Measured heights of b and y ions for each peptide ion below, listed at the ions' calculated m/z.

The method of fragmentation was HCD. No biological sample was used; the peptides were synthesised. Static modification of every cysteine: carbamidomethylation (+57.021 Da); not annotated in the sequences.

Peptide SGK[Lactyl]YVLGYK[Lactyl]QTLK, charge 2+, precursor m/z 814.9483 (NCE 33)
* 147.113|9 [y1]
* 260.197|3 [y2]
* 345.177|100 [b3]
* 361.245|11 [y3]
* 489.303|12 [y4]
* 508.240|15 [b4]
* 607.309|8 [b5]
* 689.419|12 [y5]
* 852.483|8 [y6]
* 909.504|47 [y7]
* 1022.588|47 [y8]
* 1121.656|24 [y9]
* 1284.720|16 [y10]

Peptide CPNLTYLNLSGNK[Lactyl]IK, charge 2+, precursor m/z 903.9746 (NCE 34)
* 147.113|21 [y1]
* 260.197|19 [y2]
* 460.313|31 [y3]
* 574.356|16 [y4]
* 631.377|48 [y5]
* 718.409|89 [y6]
* 718.411|89 [y12(2+)]
* 831.493|40 [y7]
* 945.536|90 [y8]
* 1058.620|83 [y9]
* 1221.684|78 [y10]
* 1322.731|100 [y11]
* 1435.816|23 [y12]
* 1549.858|14 [y13]

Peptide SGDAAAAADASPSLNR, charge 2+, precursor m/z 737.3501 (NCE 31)
* 145.061|7 [b2]
* 175.119|100 [y1]
* 331.125|18 [b4]
* 402.162|18 [b5]
* 402.246|2 [y3]
* 473.199|26 [b6]
* 489.278|3 [y4]
* 501.254|1 [y10(2+)]
* 586.331|37 [y5]
* 665.323|6 [y14(2+)]
* 673.363|29 [y6]
* 730.300|1 [b9]
* 744.400|28 [y7]
* 801.337|1 [b10]
* 859.427|30 [y8]
* 930.464|33 [y9]
* 1001.501|32 [y10]
* 1072.538|25 [y11]
* 1143.575|8 [y12]
* 1299.581|1 [b15]
* 1329.639|1 [y14]